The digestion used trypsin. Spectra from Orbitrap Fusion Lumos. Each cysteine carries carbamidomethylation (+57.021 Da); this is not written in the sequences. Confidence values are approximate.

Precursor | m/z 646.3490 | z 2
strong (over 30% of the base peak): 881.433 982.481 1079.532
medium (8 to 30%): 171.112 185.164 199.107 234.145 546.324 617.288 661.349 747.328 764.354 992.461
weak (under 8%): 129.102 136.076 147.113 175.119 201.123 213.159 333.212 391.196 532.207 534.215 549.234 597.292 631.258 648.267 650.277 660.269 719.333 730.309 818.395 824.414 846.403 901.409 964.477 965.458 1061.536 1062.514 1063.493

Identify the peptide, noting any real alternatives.
1) VLPTGYDNVVSK	almost certain

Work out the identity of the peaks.
y1+	147.11
y2+	234.15
y3+	333.21
y5+	546.32
y6+	661.35
y7+	824.41
y8+	881.43
y9+	982.48
y10+	1079.53
b2+	213.16
y1-H2O+	129.10
y9-H2O+	964.48
y9-NH3+	965.46
y10-NH3+	1062.51
a2+	185.16
int. PT-CO	171.11
int. PT	199.11
int. PTGYD	534.22
immonium Y	136.08

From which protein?
Beta-glucosidase (g.15516, A0A1B6FQ08, Cuerna arida), residues 89 to 100; it is shared, with other genes numbering 10.